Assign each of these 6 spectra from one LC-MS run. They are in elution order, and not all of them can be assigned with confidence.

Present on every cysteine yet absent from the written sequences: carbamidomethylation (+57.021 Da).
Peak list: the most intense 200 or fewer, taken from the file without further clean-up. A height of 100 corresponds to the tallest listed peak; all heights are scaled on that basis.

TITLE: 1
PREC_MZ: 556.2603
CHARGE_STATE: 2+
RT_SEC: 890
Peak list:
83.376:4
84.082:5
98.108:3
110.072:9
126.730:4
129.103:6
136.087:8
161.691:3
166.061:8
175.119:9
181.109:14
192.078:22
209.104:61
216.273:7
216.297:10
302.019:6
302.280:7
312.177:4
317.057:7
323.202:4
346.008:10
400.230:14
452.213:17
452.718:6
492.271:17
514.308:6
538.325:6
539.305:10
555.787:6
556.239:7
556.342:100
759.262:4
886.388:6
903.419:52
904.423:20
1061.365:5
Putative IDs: not identified

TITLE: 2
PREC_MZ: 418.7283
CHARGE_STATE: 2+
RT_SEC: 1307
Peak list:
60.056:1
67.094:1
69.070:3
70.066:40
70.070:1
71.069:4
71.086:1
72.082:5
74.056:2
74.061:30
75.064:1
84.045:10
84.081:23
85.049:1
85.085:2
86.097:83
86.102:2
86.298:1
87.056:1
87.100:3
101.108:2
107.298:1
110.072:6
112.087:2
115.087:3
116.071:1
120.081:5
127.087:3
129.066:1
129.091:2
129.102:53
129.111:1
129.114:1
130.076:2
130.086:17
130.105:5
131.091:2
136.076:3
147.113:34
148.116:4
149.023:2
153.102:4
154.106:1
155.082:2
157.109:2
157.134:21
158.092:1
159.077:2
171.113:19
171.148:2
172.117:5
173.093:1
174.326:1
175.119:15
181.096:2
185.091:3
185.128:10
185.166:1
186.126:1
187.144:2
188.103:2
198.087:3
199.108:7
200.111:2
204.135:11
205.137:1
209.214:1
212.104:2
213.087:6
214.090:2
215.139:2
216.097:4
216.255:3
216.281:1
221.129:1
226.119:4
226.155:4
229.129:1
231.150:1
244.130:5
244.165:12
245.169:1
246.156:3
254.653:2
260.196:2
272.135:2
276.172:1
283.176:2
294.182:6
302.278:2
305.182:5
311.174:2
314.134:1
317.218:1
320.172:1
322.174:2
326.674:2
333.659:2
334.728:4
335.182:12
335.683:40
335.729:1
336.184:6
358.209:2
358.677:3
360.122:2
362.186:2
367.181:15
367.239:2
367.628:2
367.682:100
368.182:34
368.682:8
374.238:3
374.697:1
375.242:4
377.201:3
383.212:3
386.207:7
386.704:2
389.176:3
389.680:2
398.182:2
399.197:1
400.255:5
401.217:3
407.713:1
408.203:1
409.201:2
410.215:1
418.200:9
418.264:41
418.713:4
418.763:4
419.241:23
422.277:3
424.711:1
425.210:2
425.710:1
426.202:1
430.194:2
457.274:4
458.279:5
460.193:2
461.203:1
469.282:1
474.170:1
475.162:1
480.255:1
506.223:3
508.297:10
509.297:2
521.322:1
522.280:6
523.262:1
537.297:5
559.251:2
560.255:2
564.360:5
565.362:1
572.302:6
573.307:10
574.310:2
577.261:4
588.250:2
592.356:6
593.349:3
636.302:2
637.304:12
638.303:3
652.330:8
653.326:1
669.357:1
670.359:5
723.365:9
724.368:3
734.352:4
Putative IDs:
1) IADDKFK | 90%
Identified fragments: 147.113 is y1+; 294.182 is y2+; 422.277 is y3+; 537.297 is y4+; 652.330 is y5+; 723.365 is y6+; 362.186 is y6++; 185.128 is b2+; 129.102 is y1-H2O+; 130.086 is y1-NH3+; 276.172 is y2-H2O+; 157.134 is a2+; 410.215 is p-NH3++; 430.194 is internal-ADDK; 506.223 is internal-DDKF; 84.081 is immonium K-NH3; 86.097 is immonium L/I; 101.108 is immonium K; 120.081 is immonium F; 85.085 is immonium K-NH3 isotope; 131.091 is y1-NH3+ isotope; 148.116 is y1+ isotope; 724.368 is y6+ isotope

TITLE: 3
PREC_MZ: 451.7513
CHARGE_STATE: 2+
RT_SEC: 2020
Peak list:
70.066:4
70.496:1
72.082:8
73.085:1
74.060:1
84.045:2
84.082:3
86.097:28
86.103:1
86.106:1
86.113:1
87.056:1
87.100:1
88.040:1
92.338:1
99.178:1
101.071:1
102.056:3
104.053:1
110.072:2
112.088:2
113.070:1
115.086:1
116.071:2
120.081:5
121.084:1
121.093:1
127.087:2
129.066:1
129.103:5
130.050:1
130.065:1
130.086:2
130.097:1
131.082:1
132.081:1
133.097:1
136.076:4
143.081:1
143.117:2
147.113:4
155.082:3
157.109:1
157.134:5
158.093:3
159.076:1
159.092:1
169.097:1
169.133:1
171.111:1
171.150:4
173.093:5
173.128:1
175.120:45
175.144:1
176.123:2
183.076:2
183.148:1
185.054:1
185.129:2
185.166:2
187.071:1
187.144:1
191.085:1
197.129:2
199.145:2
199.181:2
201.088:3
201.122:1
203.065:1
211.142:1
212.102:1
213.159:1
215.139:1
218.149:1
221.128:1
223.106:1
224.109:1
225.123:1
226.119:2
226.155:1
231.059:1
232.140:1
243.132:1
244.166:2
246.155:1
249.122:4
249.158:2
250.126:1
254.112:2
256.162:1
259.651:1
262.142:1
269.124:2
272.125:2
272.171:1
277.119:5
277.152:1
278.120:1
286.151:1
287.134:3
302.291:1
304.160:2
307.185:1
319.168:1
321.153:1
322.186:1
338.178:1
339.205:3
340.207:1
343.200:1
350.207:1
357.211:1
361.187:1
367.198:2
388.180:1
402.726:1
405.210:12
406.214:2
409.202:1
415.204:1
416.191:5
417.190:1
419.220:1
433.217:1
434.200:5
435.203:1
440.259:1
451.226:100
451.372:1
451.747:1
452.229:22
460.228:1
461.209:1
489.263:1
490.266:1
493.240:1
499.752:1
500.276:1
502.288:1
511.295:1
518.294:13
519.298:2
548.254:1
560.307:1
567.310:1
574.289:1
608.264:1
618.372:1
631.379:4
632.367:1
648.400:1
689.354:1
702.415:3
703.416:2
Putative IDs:
1) EAALITER | 95%
Identified fragments: 175.120 is y1+; 304.160 is y2+; 405.210 is y3+; 518.294 is y4+; 259.651 is y4++; 631.379 is y5+; 702.415 is y6+; 201.088 is b2+; 272.125 is b3+; 157.109 is y1-H2O+; 158.093 is y1-NH3+; 286.151 is y2-H2O+; 287.134 is y2-NH3+; 388.180 is y3-NH3+; 307.185 is y5-H2O++; 343.200 is y6-NH3++; 183.076 is b2-H2O+; 254.112 is b3-H2O+; 367.198 is b4-H2O+; 102.056 is a1+; 173.093 is a2+; 115.086 is internal-AA-CO; 143.081 is internal-AA; 157.134 is internal-AL-CO; 185.129 is internal-AL; 187.144 is internal-IT-CO; 197.129 is internal-IT-H2O; 215.139 is internal-IT; 74.060 is immonium T; 84.045 is immonium E-H2O; 86.097 is immonium L/I; 112.088 is immonium R-NH3; 176.123 is y1+ isotope; 406.214 is y3+ isotope; 519.298 is y4+ isotope; 703.416 is y6+ isotope

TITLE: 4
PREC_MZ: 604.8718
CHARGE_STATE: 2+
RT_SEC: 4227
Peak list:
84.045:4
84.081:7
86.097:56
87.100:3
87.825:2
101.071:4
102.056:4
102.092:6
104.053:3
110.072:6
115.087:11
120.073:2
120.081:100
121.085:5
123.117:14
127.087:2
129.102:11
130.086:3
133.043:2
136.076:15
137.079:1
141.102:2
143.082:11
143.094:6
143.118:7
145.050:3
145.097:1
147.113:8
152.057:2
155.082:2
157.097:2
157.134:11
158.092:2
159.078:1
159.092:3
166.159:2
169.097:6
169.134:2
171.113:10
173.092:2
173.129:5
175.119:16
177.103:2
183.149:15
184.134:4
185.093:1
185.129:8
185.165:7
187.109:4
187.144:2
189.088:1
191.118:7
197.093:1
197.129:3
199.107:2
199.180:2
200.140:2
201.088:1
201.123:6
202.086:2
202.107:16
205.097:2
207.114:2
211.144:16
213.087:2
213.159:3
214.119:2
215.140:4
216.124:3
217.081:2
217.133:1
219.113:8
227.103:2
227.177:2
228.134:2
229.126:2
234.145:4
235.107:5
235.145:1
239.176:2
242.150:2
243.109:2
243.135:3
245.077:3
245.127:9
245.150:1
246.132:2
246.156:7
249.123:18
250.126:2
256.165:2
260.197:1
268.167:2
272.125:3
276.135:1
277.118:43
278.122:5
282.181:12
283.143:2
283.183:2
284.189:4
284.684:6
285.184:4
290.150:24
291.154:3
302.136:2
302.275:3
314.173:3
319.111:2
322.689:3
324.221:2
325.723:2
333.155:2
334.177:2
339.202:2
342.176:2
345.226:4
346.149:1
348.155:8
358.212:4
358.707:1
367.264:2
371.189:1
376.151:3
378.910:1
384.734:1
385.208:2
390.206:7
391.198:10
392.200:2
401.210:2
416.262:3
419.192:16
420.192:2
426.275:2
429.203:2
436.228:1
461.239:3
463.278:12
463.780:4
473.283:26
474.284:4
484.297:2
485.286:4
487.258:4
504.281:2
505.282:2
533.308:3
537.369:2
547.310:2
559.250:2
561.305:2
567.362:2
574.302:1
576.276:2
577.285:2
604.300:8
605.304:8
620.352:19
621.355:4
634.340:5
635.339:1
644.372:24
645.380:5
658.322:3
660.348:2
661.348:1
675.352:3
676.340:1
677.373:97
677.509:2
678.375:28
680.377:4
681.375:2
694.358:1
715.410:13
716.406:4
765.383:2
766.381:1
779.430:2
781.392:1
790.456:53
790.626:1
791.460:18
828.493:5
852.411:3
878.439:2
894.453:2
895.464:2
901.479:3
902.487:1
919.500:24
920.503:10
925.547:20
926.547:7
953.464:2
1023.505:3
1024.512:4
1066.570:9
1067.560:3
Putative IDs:
1) GLLPLAPGTTLR | 80%
Identified fragments: 175.119 is y1+; 644.372 is y6+; 322.689 is y6++; 715.410 is y7+; 358.212 is y7++; 828.493 is y8+; 925.547 is y9+; 463.278 is y9++; 171.113 is b2+; 158.092 is y1-NH3+; 314.173 is y6-NH3++; 567.362 is y11-H2O++; 143.118 is a2+; 86.097 is immonium L/I; 87.100 is immonium L/I isotope; 463.780 is y9++ isotope; 645.380 is y6+ isotope; 926.547 is y9+ isotope
Apparently also in the isolation window: AAFELGFGAVAR/2 at m/z 604.82, with 143.082 is b2+; 246.156 is y2+; 290.150 is b3+; 345.226 is y3+; 416.262 is y4+; 419.192 is b4+; 473.283 is y5+; 620.352 is y6+; 677.373 is y7+; 790.456 is y8+; 919.500 is y9+; 1066.570 is y10+

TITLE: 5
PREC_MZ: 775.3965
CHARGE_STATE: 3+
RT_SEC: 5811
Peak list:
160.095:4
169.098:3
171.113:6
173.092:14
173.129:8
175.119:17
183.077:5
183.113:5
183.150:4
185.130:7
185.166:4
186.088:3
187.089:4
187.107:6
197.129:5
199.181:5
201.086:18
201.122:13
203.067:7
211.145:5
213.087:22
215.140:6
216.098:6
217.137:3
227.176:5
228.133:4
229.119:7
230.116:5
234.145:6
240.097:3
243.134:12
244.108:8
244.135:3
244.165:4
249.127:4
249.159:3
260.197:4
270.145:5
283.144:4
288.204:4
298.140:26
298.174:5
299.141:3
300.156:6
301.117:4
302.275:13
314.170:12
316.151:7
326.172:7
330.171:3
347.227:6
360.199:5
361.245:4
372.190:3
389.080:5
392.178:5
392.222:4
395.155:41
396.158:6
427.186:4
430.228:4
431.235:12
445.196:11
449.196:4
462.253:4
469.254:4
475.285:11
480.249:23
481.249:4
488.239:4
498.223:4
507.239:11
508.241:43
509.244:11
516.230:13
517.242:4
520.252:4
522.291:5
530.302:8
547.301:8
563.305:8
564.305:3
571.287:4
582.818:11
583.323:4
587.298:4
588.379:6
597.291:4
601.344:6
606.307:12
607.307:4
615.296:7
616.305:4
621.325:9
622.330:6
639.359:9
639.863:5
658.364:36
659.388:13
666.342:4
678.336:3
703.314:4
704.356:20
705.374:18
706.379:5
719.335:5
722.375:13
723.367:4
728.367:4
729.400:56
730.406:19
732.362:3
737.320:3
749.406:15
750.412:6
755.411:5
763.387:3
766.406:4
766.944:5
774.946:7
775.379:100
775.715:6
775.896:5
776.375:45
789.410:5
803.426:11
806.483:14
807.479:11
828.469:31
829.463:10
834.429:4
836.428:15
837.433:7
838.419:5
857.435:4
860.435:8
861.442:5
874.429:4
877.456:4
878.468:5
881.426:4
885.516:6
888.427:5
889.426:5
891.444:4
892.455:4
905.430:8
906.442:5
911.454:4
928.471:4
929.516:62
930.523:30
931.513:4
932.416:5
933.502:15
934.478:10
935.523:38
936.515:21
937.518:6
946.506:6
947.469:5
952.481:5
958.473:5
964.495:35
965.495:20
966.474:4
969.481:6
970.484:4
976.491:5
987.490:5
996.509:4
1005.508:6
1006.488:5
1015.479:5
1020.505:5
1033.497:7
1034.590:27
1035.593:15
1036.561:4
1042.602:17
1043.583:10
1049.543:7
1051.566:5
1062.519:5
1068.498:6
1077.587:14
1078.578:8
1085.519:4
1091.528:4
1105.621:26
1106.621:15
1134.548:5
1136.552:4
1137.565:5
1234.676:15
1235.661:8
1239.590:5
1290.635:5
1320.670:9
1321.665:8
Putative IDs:
1) LDYLQSNAVGWLSQSVTDSLK | 90%
Identified fragments: 260.197 is y2+; 347.227 is y3+; 462.253 is y4+; 563.305 is y5+; 749.406 is y7+; 877.456 is y8+; 964.495 is y9+; 1077.587 is y10+; 1320.670 is y12+; 229.119 is b2+; 392.178 is b3+; 905.430 is b8+; 860.435 is y8-NH3+; 430.228 is y8-H2O++; 947.469 is y9-NH3+; 958.473 is y18-NH3++; 888.427 is b8-NH3+; 987.490 is b9-NH3+; 201.122 is a2+; 564.305 is y5+ isotope; 750.412 is y7+ isotope; 861.442 is y8-NH3+ isotope; 889.426 is b8-NH3+ isotope; 906.442 is b8+ isotope; 965.495 is y9+ isotope; 1321.665 is y12+ isotope
Apparently also in the isolation window: EALMTTVHAMTATQMVVDGTSK/3 at m/z 774.71, with 201.086 is b2+; 234.145 is y2+; 314.170 is b3+; 507.239 is y5+; 606.307 is y6+; 705.374 is y7+; 1085.519 is b10+

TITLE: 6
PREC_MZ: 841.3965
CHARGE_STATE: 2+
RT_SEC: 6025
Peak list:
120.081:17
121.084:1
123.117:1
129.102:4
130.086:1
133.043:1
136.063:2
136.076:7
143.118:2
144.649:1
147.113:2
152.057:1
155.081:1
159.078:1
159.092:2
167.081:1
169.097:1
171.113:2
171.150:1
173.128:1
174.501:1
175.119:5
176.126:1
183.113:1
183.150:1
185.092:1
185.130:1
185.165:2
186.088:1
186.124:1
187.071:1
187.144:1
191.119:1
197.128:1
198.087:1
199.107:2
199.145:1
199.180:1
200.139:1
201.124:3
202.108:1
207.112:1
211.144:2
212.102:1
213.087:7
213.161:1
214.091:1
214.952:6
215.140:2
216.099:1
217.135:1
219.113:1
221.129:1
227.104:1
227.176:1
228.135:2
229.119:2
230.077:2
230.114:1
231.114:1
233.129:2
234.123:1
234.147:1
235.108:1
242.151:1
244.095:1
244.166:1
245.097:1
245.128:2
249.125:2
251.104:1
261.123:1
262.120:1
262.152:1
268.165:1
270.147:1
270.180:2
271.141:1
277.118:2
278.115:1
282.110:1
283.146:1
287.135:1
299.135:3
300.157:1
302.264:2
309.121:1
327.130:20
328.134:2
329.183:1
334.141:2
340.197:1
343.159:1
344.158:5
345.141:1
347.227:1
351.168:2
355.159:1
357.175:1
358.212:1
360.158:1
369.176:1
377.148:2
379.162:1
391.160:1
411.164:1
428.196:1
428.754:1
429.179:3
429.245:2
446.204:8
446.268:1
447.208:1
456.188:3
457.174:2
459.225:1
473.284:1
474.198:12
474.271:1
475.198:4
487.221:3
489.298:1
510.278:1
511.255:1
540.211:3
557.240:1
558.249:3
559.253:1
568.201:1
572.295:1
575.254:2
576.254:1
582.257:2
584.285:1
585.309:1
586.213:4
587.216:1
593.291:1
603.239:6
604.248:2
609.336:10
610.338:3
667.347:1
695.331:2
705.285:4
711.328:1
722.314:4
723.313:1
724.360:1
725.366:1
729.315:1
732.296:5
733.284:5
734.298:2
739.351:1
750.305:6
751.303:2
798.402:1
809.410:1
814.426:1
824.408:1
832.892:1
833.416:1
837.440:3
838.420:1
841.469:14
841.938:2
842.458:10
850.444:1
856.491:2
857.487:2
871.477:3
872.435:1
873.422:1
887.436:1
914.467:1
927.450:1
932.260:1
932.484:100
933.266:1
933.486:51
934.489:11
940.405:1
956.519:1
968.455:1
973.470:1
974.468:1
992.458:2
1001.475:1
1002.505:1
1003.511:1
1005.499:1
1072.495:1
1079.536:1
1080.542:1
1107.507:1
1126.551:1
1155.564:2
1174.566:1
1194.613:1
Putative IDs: none found

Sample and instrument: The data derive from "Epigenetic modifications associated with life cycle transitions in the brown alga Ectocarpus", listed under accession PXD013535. Biological source: Ectocarpus siliculosus. Conditions of this sample: strain: Ec32; material: histones from isolated nuclei; extract: acid-extracted histones, SDS-PAGE gel band, protease digest. The peptides result from digestion with trypsin. The instrument was Q Exactive HF-X, and the fragmentation method was HCD.